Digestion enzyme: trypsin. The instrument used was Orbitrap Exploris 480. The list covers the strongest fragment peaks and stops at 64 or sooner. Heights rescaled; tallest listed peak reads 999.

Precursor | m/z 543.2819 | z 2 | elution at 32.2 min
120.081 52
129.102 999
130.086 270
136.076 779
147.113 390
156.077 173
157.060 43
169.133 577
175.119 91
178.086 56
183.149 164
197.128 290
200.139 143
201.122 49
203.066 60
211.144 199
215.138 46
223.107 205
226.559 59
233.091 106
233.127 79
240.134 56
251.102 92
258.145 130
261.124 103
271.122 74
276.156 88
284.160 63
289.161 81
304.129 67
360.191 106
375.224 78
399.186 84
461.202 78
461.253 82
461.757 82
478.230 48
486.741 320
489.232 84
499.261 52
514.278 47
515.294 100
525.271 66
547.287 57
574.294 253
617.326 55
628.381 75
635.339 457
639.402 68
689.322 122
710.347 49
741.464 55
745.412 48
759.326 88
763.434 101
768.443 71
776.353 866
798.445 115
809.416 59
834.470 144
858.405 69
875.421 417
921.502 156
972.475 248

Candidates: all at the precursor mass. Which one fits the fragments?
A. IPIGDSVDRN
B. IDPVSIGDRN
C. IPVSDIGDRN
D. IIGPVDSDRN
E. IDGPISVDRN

IPVSDIGDRN, candidate C.

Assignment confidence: 99%
Explained peaks:
a2 183.149
b2 211.144
internal PVS 284.160
y2 289.161
internal PVSD 399.186
y9-NH3(2+) 478.230
y9(2+) 486.741
y5 574.294
y6 689.322
y7-NH3 759.326
y7 776.353
y8 875.421
y9 972.475